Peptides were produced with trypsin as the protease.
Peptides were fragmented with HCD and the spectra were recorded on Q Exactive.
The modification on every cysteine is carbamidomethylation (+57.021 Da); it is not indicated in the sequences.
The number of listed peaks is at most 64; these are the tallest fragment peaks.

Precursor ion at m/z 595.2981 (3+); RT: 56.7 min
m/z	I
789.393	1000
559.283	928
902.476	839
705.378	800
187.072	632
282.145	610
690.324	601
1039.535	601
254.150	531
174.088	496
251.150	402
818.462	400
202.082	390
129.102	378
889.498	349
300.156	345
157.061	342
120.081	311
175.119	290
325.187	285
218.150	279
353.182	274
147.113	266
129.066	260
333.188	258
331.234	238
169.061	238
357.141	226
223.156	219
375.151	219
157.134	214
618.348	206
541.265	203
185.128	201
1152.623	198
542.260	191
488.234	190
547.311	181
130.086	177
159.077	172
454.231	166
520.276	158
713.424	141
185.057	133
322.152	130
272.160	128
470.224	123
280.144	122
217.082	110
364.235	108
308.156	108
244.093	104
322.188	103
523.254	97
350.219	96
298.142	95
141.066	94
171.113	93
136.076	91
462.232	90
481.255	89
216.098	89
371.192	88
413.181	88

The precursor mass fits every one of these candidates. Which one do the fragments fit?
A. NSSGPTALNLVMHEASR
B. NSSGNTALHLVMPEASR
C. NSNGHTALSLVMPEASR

Candidate B.

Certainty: almost certain, 99%
Peaks accounted for:
- 174.09: a2
- 175.12: y1
- 185.06: b2-17
- 202.08: b2
- 280.14: y5^2+
- 298.14: internal PEA
- 322.19: internal ALH
- 333.19: y3
- 350.22: internal HLV
- 364.24: internal LHL
- 462.23: y4
- 481.26: internal HLVM
- 520.28: y9^2+
- 542.26: y5-17
- 559.28: y5
- 690.32: y6
- 789.39: y7
- 902.48: y8
- 1039.54: y9
- 1152.62: y10
Probable co-eluting peptide: EGIALSASEIAK, charge 2, m/z 594.83; its peaks: y1 147.11, b2 187.07, y2 218.15, b3 300.16, y3 331.23, b4 371.19, y5 547.31, y6 618.35, y7 705.38, y8 818.46, y9 889.50